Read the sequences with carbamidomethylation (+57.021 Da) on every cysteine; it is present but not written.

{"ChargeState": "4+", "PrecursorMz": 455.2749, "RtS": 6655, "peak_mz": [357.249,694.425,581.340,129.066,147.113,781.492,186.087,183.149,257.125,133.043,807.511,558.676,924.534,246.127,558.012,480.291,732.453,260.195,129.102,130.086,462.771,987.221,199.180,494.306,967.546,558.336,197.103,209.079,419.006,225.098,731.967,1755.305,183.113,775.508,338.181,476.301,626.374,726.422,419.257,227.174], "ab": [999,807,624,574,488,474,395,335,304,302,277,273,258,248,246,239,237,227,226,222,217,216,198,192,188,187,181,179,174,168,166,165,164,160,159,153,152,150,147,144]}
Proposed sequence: AGQVIRIICILSHPIK
Chance of being right: 99%
PTMs: only the fixed ones; Theoretical neutral mass: 1817.0709 Da; Precursor error: -0.2 ppm; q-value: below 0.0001; Protein's organism: Mus musculus; Measured neutral mass: 1817.070 Da
Fragment ions:
- 129.066: b2+
- 129.102: y1-H2O+
- 130.086: y1-NH3+
- 133.043: imm. C(cam)
- 147.113: y1+
- 186.087: int GQ
- 197.103: int SH-CO
- 199.180: int II-CO
- 225.098: int SH
- 227.174: int II
- 257.125: b3+
- 260.195: y2+
- 338.181: b4-H2O+
- 357.249: y3+
- 476.301: y4-H2O+
- 494.306: y4+
- 581.340: y5+
- 694.425: y6+
- 781.492: y13++
- 807.511: y7+
- 967.546: y8+

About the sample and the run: Sample origin: Mus musculus. Experimental condition: material: retina; genotype: Pde6b rd10 homozygous; health: retinitis pigmentosa model; time: postnatal day 38; setting: dark rearing to postnatal day 28, then cyclic light rearing for 9 days; sex: female. Proteins were subjected to digestion with trypsin. The instrument in this experiment was Q Exactive; ions were fragmented by HCD.